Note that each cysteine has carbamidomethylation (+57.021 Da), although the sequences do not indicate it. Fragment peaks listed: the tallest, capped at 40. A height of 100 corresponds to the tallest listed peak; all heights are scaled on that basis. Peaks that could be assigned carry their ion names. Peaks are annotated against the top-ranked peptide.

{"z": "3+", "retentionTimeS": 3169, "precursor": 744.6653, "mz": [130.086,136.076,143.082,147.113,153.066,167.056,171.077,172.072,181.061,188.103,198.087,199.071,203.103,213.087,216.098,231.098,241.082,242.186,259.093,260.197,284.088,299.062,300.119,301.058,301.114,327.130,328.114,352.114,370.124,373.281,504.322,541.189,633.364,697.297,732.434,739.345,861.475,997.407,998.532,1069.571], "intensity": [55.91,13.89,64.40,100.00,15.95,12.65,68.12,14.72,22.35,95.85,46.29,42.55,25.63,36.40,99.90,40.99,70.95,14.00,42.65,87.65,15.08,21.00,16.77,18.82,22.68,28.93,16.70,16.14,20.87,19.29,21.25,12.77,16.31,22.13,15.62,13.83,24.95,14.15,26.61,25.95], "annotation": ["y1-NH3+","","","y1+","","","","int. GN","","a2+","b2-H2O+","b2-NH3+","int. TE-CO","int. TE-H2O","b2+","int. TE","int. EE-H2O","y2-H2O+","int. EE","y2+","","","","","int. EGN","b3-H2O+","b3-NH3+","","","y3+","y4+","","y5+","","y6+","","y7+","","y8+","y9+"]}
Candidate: NTEEEEGNEMAHEVEMIIK (0.99)
Modifications: none; Calculated monoisotopic mass: 2230.9722 Da; Intensity explained: 73%; Source protein: Coagulation factor X (F10, F6TDH5); Measured neutral mass: 2230.974 Da; Order taken from the database: N1-T2, E3-M10

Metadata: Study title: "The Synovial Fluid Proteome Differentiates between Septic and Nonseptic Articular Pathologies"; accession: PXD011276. The sample was obtained from Equus caballus. Experimental condition: material: synovial fluid; health: osteochondrosis; extract: ProteoMiner low-abundance protein enrichment, on-bead tryptic digest. Peptides were produced with trypsin as the protease. Mass spectrometer: Q Exactive.